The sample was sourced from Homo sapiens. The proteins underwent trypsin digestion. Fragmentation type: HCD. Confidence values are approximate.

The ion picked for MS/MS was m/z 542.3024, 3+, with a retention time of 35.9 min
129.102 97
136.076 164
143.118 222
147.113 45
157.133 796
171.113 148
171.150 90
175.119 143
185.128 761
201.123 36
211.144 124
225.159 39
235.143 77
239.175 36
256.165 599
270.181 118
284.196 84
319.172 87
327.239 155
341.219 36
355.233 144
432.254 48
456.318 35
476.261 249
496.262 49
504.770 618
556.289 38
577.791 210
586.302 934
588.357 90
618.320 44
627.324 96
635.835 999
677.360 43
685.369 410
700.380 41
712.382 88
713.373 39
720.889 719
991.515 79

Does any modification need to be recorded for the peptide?
No, none.

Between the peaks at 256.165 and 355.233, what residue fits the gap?
Gap 99.068: valine (V), residue mass 99.068.

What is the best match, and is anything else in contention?
ALAVVYGPHEIRGSR, probability 99%

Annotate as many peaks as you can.
Y immonium at 136.076; internal AV-CO at 143.118; a2+ at 157.133; internal AV at 171.113; y1+ at 175.119; b2+ at 185.128; b3+ at 256.165; internal AVV at 270.181; internal LAV at 284.196; y3+ at 319.172; a4+ at 327.239; b4+ at 355.233; y8++ at 476.261; y9-NH3++ at 496.262; y9++ at 504.770; y10-NH3++ at 577.791; y10++ at 586.302; y5+ at 588.357; y11-NH3++ at 627.324; y11++ at 635.835; y12++ at 685.369; y6-NH3+ at 700.380; y13-NH3++ at 712.382; y13++ at 720.889; y9-NH3+ at 991.515

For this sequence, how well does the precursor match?
Computed m/z 542.3021, giving +0.5 ppm error.

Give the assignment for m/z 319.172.
That's y3+ at m/z 319.172, in other words the last 3 residues (GSR), charge 1+.

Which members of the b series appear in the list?
b2, b3 and b4.